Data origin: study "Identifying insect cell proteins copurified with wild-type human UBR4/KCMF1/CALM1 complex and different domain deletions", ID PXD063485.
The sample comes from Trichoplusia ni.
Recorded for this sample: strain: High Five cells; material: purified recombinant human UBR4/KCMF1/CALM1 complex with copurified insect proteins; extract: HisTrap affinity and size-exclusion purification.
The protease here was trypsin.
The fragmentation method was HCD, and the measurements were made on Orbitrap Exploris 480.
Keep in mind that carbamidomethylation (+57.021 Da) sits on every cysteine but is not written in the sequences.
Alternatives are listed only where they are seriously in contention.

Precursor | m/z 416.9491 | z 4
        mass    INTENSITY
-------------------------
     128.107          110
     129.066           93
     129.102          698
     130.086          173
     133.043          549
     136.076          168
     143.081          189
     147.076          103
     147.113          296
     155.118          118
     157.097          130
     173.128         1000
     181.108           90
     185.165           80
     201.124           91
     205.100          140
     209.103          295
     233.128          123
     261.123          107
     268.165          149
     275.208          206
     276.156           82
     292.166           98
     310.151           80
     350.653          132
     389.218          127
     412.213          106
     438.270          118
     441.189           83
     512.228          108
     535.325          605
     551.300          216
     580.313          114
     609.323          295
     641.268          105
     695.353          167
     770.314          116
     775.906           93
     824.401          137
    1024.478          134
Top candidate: TVAHTMAEECPYKK 0.99
Modifications: only the fixed ones; Formula: C71H113N19O23S2; Theoretical neutral mass: 1663.7698 Da; Backbone bonds with an ion: 8 of 13; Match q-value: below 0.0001; Protein: Sequestosome-1-like isoform X1 (LOC113496361, A0A7E5VT66); Organism: Trichoplusia ni
Ions assigned: 129.102 (y1-H2O), 130.086 (y1-NH3), 133.043 (C(cam) immonium), 136.076 (Y immonium), 147.113 (y1), 173.128 (a2), 181.108 (int AH-CO), 201.124 (b2), 209.103 (int AH), 233.128 (int PY-CO), 261.123 (int PY), 268.165 (y4^2), 275.208 (y2), 292.166 (int YK), 310.151 (int AHT), 389.218 (int PYK), 438.270 (y3), 441.189 (int AHTM), 535.325 (y4), 695.353 (y5), 824.401 (y6), 1024.478 (y8)